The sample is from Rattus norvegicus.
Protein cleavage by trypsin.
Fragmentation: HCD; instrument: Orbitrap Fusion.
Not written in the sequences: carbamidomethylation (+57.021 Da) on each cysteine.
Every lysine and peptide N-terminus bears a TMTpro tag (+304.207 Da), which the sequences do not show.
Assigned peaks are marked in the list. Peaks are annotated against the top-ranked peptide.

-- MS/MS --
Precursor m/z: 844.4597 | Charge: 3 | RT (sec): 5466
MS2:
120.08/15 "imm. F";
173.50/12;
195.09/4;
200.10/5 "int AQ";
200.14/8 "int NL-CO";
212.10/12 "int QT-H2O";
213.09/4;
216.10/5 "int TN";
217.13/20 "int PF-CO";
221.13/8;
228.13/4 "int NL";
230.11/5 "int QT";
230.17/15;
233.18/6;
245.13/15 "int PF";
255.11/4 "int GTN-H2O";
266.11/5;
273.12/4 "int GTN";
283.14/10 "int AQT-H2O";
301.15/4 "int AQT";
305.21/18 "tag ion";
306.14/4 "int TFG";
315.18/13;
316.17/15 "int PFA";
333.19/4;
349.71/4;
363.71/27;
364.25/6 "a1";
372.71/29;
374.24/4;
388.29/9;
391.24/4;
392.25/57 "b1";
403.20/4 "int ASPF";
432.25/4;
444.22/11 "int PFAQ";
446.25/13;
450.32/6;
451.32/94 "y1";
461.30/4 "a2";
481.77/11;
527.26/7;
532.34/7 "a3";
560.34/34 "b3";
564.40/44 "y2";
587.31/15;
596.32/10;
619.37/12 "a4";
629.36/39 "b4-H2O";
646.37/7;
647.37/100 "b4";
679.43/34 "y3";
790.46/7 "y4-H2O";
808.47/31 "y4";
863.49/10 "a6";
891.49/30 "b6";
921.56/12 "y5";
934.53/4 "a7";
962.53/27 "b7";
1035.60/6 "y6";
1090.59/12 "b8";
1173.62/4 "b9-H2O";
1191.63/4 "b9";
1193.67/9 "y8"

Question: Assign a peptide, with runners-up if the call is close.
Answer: SPASPFAQTFGTNLEDIK
ID confidence: 99%

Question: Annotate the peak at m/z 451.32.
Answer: mz=451.32; ion=y1; description=the last residue (K), charge 1+